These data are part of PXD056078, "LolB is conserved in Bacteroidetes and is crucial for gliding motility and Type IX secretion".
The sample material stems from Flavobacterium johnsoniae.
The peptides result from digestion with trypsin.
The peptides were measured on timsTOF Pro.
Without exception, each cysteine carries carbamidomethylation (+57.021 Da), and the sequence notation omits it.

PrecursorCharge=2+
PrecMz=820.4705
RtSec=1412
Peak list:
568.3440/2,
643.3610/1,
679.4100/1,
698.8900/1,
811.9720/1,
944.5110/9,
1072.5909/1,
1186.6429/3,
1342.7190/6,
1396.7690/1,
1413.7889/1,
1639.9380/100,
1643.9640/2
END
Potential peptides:
  IIAGVNKPSTGSISAPK (confidence 90%)
Theoretical neutral mass: 1638.9305 Da | Bonds covered: 7 of 16 | Organism: Flavobacterium johnsoniae | Order taken from the database: P8-A15, P16-K17
Marked peaks:
| m/z | ion |
|---|---|
| 1639.94 | prec |
| 944.51 | y10 |
| 1342.72 | y14 |
| 1186.64 | y12 |
| 568.34 | b6 |
| 679.41 | b7-NH3 |
| 698.89 | b15^2 |
| 1396.77 | b15 |
| 1413.79 | y15 |
| 1072.59 | y11 |
| 643.36 | y13^2 |
| 811.97 | prec-NH3^2 |